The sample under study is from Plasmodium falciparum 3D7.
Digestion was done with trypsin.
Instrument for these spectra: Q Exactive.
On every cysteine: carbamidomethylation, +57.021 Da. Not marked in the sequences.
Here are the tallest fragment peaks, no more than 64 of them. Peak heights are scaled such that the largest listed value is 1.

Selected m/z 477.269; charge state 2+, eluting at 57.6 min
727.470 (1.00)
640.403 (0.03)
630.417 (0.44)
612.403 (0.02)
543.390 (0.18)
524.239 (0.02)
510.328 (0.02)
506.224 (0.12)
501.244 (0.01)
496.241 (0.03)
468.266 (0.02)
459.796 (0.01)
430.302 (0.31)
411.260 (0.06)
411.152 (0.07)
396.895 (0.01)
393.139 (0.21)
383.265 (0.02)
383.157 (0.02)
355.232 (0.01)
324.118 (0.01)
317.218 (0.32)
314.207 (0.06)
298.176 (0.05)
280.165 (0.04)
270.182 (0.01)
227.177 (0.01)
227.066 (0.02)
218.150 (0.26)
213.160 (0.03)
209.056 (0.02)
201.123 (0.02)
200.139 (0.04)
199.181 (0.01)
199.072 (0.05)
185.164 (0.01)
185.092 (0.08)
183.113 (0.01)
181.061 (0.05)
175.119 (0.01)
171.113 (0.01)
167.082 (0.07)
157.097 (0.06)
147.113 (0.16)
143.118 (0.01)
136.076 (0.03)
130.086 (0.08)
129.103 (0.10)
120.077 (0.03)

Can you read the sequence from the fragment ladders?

The neutral mass of the precursor (m/z 477.269, 2+) is 952.523 Da.

With water plus a proton (19.018) as the starting point, the y ladder from the C-terminus reads:
y1 147.113: +128.095 = K
y2 218.150: +71.037 = A
y3 317.218: +99.068 = V
y4 430.302: +113.084 = L/I
y5 543.390: +113.088 = L/I
y6 630.417: +87.027 = S
y7 727.470: +97.053 = P
MH+ exceeds the last y ion by 226.06, corresponding to an unresolved gap

b series, read from the N-terminus, beginning at a proton (1.007):
b 227.066: +226.059 = an unresolved gap
b 324.118: +97.052 = P
b 411.152: +87.034 = S
b 524.239: +113.087 = L/I

The steps fix [226.059 Da]PSLLVAK, where a mass stands for residues that they leave open. I and L are not distinguished.

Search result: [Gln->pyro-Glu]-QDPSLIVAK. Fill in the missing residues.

- [Gln->pyro-Glu]-QD: calculated 226.059, observed 226.059
Calculated mass 952.523 Da; observed 952.523 Da.

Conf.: very high
Annotation: 129.103 (y1-H2O); 130.086 (y1-NH3); 143.118 (internal VA-CO); 147.113 (y1); 157.097 (internal PS-CO); 167.082 (internal PS-H2O); 171.113 (internal VA); 185.092 (internal PS); 185.164 (internal IV-CO); 199.072 (a2); 199.181 (internal LI-CO); 200.139 (y2-H2O); 201.123 (y2-NH3); 209.056 (b2-H2O); 213.160 (internal IV); 218.150 (y2); 227.066 (b2); 227.177 (internal LI); 280.165 (internal PSL-H2O); 298.176 (internal PSL); 314.207 (internal SLI); 317.218 (y3); 324.118 (b3); 355.232 (y7-H2O 2+); 383.157 (a4); 393.139 (b4-H2O); 411.152 (b4); 411.260 (internal PSLI); 430.302 (y4); 468.266 (parent-H2O 2+); 496.241 (a5); 506.224 (b5-H2O); 510.328 (internal PSLIV); 524.239 (b5); 543.390 (y5); 612.403 (y6-H2O); 630.417 (y6); 727.470 (y7)